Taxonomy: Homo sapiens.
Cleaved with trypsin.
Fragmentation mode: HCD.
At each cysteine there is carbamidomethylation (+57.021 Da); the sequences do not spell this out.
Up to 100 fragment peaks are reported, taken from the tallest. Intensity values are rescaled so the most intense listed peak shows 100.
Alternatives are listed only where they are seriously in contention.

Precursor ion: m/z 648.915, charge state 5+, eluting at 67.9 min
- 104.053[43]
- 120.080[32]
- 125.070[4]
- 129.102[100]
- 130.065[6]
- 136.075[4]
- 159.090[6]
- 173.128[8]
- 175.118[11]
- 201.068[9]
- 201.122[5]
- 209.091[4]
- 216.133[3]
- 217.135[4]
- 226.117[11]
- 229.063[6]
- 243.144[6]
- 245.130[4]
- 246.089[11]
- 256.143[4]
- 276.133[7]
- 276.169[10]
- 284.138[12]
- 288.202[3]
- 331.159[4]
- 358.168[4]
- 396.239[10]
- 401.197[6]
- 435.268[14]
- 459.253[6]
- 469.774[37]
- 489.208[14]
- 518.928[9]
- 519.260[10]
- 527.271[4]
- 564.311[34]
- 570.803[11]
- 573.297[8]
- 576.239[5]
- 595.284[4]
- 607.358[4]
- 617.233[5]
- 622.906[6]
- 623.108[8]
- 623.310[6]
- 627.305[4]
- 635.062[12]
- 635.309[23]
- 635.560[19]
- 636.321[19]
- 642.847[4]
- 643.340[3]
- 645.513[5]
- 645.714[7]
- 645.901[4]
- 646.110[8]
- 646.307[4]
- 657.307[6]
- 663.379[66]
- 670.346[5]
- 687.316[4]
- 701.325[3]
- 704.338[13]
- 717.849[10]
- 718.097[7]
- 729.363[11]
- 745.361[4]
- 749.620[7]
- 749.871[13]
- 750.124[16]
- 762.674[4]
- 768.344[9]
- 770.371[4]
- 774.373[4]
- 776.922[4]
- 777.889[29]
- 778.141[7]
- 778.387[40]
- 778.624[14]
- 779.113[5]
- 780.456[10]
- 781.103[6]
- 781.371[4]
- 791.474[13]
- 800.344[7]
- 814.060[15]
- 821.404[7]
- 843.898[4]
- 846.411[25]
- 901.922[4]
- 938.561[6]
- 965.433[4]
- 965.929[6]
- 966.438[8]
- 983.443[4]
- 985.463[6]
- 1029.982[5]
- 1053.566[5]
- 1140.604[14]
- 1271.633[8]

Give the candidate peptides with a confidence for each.
MNKDSKPPGNLKECSPWMSDFKVEFLR
ID confidence: firm, 99%

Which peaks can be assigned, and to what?
175.12 y1, 288.20 y2, 435.27 y3, 564.31 y4, 663.38 y5, 791.47 y6, 396.24 y6++, 469.77 y7++, 1053.57 y8, 1140.60 y9, 570.80 y9++, 1271.63 y10, 636.32 y10++, 729.36 y11++, 777.89 y12++, 518.93 y12+++, 821.40 y13++, 1029.98 y16++, 814.06 y20+++, 846.41 y21+++, 246.09 b2, 489.21 b4, 576.24 b5, 704.34 b6, 401.20 b7++, 843.90 b15++, 595.28 b16+++, 985.46 b17++, 657.31 b17+++, 768.34 b20+++, 229.06 b2-NH3, 687.32 b6-NH3, 645.51 parent-NH3^5, 216.13 internal SK, 243.14 internal NK, 256.14 internal PW-CO, 276.17 internal FK, 284.14 internal PW, 331.16 internal KDS, 358.17 internal NKD, 459.25 internal KDSK, 617.23 internal PWMSD, 104.05 immonium M, 120.08 immonium F, 159.09 immonium W, 519.26 y12+++ iso1, 645.71 parent-NH3^5 iso1, 778.39 y12++ iso1

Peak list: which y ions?
y1, y2, y3, y4, y5, y6, y7, y8, y9, y10, y11, y12, y13, y16, y20 and y21.

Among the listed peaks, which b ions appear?
b2, b4, b5, b6, b7, b15, b16, b17 and b20.

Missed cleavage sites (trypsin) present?
Yes, 3: after K3, K12 and K22.

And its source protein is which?
DNA-dependent protein kinase catalytic subunit (PRKDC, P78527), residues 3670 to 3696.